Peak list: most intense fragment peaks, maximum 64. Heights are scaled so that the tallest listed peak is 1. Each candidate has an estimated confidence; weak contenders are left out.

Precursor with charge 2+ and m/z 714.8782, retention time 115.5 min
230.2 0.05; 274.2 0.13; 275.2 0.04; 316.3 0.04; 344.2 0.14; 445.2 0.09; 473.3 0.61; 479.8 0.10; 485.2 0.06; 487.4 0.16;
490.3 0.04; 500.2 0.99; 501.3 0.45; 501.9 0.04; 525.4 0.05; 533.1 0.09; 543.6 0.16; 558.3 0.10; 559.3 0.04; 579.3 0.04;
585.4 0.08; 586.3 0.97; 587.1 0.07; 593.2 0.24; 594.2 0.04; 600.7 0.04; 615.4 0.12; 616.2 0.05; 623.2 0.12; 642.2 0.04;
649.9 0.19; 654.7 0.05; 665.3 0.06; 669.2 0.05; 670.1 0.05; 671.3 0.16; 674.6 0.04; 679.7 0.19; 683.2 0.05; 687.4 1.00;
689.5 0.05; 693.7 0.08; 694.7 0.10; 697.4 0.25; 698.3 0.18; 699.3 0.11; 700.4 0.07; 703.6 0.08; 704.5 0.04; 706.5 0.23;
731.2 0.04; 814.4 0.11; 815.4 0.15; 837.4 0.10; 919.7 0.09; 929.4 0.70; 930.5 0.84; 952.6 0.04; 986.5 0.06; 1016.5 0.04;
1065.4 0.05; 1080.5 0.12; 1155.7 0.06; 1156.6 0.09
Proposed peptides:
  [+229.1629]-ALAVDDDPEVR 0.90
Elemental formula: C58[13C]4H102N15[15N]O22 | Matched intensity: 25% | Backbone bonds with an ion: 4 of 10 | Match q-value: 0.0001 | Protein match: Transportin 2 (Tnpo2, D3ZER6) | Protein positions: 220-230 | Protein's organism: Rattus norvegicus | Observed mass: 1427.742 Da | Termini: one end was not made by the enzyme | Order not shown by the fragments: A1-A3, V4-D6, P8-E9, V10-R11
Peak annotations: 274.2 [y2+], 485.2 [b3+], 500.2 [y4+], 501.3 [y4+ iso1], 615.4 [y5+], 616.2 [y5+ iso1], 814.4 [b6+], 929.4 [b7+], 1155.7 [b9+]

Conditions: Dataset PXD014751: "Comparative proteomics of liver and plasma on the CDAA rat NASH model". The sample under study is from Rattus norvegicus. Recorded for this sample: strain: Han Wistar (RjHan:WI); time: 12 weeks on diet; diet: CDAA and CSAA animals mixed in one TMT plex. Protein cleavage by trypsin. The spectra come from Orbitrap Fusion Lumos, and fragmentation was by CID. Fragments were measured at unit resolution, so match them within 0.5 m/z.